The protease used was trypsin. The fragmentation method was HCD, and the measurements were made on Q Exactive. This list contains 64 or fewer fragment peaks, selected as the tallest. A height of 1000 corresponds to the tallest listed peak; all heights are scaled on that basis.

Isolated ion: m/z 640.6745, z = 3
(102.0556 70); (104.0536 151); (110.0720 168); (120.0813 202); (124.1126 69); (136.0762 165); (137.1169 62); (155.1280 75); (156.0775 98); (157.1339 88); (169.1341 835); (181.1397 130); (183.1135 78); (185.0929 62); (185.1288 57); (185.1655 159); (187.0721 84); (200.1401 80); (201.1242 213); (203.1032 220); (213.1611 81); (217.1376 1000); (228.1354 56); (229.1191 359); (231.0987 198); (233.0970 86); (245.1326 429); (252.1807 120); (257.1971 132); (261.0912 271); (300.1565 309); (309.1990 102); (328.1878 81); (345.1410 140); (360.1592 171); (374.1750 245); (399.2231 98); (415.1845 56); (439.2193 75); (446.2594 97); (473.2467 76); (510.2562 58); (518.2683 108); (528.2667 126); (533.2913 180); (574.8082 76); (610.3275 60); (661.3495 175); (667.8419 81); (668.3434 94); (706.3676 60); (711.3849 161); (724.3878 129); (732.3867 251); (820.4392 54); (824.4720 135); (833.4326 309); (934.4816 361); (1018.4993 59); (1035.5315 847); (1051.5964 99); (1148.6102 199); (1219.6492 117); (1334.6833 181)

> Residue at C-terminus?
R, arginine.

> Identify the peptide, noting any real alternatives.
1) IMEVIDAITTTAQSHQR(+6.02) (99%)

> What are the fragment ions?
181.1397 y1, 309.1990 y2, 446.2594 y3, 533.2913 y4, 661.3495 y5, 732.3867 y6, 833.4326 y7, 934.4816 y8, 1035.5315 y9, 518.2683 y9++, 1148.6102 y10, 574.8082 y10++, 1219.6492 y11, 610.3275 y11++, 1334.6833 y12, 667.8419 y12++, 724.3878 y13++, 245.1326 b2, 374.1750 b3, 473.2467 b4, 1018.4993 y9-NH3, 217.1376 a2, 157.1339 internal-AI-CO, 185.0929 internal-TT-H2O, 185.1288 internal-AI, 185.1655 internal-VI-CO, 187.0721 internal-DA, 201.1242 internal-EV-CO, 203.1032 internal-TT, 213.1611 internal-VI, 229.1191 internal-EV, 233.0970 internal-ME-CO, 261.0912 internal-ME, 300.1565 internal-IDA, 328.1878 internal-VID, 360.1592 internal-MEV, 399.2231 internal-VIDA, 102.0556 imm E, 104.0536 imm M, 110.0720 imm H, 668.3434 y12++ 13C

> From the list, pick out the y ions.
y1, y2, y3, y4, y5, y6, y7, y8, y9, y10, y11, y12 and y13.

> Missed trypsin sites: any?
No.